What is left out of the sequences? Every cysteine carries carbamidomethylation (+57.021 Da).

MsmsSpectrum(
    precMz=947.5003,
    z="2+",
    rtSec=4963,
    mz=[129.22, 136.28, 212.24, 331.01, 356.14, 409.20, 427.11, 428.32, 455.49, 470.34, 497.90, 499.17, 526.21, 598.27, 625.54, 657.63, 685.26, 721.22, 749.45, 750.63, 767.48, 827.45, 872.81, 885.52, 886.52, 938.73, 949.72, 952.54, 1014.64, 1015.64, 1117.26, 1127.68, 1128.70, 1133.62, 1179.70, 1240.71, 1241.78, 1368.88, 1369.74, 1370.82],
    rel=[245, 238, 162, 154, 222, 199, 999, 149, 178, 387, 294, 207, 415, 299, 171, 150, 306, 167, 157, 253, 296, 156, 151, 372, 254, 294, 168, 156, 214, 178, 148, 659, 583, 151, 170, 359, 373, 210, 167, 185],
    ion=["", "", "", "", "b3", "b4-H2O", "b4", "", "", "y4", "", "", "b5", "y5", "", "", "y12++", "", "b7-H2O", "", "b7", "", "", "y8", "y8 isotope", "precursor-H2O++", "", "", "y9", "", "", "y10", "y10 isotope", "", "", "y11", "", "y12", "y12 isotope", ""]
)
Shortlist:
  [Gln->pyro-Glu]-QDEAVKILESEAQPVVR	99%
PTMs: cyclisation to pyroglutamate on the N-terminus
Molecular formula: C82H136N22O29
Calculated mass: 1892.9844 Da
Backbone bonds with an ion: 9 of 16
Protein's organism: Methylorubrum extorquens
Measured neutral mass: 1892.986 Da

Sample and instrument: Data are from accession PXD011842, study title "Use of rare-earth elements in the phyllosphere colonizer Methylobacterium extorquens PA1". The sample comes from Methylorubrum extorquens PA1. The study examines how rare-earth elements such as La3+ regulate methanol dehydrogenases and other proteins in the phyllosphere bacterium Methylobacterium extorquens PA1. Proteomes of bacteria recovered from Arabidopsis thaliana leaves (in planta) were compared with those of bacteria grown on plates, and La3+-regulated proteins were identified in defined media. Experimental condition: strain: PA1; material: bacterial cells. Protein cleavage by trypsin. Spectra were acquired by HCD fragmentation; the instrument was Orbitrap Fusion. MS2 resolution: low (0.5 m/z tolerance).